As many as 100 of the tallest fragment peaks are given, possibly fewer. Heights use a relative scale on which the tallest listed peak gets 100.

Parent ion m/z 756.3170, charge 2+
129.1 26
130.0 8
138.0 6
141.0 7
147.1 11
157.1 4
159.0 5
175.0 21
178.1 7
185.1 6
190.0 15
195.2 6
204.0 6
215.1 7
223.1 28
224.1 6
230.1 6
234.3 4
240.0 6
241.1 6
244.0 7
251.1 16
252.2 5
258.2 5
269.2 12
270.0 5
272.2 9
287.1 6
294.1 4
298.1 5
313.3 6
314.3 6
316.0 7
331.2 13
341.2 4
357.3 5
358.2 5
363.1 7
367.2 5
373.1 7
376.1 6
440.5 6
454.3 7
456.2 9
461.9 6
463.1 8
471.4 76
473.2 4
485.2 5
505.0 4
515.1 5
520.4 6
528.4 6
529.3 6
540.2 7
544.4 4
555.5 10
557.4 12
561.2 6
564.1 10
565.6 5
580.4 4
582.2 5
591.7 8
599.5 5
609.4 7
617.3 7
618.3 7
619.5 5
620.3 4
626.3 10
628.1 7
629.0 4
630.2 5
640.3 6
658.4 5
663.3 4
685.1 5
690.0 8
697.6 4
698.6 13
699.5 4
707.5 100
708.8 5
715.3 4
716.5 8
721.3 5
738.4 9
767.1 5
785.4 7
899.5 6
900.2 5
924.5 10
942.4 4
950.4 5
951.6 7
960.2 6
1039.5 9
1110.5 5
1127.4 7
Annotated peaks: 175.0 is y1+, 331.2 is y2+, 557.4 is y4+, 1039.5 is y7+, 287.1 is b3+, 358.2 is b4+, 473.2 is b5+, 314.3 is y2-NH3+, 626.3 is y5-H3PO4+, 471.4 is y7-H3PO4++, 1127.4 is y9-H3PO4+, 141.0 is b2-H2O+, 269.2 is b3-H2O+, 341.2 is b4-NH3+, 456.2 is b5-NH3+, 707.5 is prec-H3PO4++
Likeliest peptide: GTQADWES[+79.9663]PERR, confident, 99%
Mods: phosphorylation on S8; Bond coverage: 6 of 11; Protein match: Voltage-dependent R-type calcium channel subunit alpha-1E (Cacna1e, Q61290); Taxon: Mus musculus; Neutral mass: 1510.619 Da; Order not fixed by the main ion series: G1-Q3, W6-S8, P9-E10

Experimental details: The biological material was derived from Mus musculus. Data acquired on Orbitrap Fusion Lumos. Fragments were measured at unit resolution, so match them within 0.5 m/z.